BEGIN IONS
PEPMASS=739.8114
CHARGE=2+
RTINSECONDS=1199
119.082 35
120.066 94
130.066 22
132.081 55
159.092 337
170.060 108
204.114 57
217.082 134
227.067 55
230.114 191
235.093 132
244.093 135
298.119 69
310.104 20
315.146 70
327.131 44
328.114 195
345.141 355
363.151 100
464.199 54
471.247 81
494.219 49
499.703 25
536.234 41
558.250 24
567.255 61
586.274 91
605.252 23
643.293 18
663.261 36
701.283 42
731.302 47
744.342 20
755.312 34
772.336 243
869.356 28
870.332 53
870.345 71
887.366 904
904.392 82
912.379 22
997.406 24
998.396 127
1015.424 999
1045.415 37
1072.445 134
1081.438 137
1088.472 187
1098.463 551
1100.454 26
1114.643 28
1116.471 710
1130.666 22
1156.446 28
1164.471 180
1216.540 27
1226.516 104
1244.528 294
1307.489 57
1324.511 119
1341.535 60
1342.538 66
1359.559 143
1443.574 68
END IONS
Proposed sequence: WQRDGEDQTQDT
Confidence: confident, 99%
Runners-up: -
Mods: none
Formula: C59H87N19O26
Monoisotopic mass: 1477.6070 Da
Precursor mass error: +0.9 ppm
Explained intensity: 80%
Cleavages seen: 10 of 11
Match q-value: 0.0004
Measured neutral mass: 1477.608 Da
Residues the ladder does not order: W1-Q2
Assigned peaks: y1 at 120.07, immonium W at 159.09, y2-H2O at 217.08, int. QT at 230.11, y2 at 235.09, int. DQ at 244.09, b2-NH3 at 298.12, b2 at 315.15, y3-H2O at 345.14, y3 at 363.15, y4 at 464.20, b3 at 471.25, b8-NH3 2+ at 499.70, b4 at 586.27, b5 at 643.29, precursor-NH3 2+ at 731.30, a6 at 744.34, b6-NH3 at 755.31, b6 at 772.34, b7-H2O at 869.36, b7-NH3 at 870.33, b7 at 887.37, b8-H2O at 997.41, b8-NH3 at 998.40, b8 at 1015.42, a9 at 1088.47, b9-H2O at 1098.46, b9 at 1116.47, y10 at 1164.47, a10 at 1216.54, b10-H2O at 1226.52, b10 at 1244.53, b11-H2O at 1341.54, b11-NH3 at 1342.54, b11 at 1359.56

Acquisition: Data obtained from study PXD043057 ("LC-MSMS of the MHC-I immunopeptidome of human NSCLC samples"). The sample is from Homo sapiens. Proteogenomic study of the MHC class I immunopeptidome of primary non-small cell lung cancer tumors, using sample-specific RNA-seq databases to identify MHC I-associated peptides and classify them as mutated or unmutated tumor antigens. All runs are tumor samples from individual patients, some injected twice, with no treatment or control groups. Conditions of this sample: material: lung tumor tissue; clinical group: non-small cell lung carcinoma; extract: MHC class I immunoprecipitation (W6/32), eluted peptides. No digest: the peptides were measured without adding a protease. Measured on orbitrap.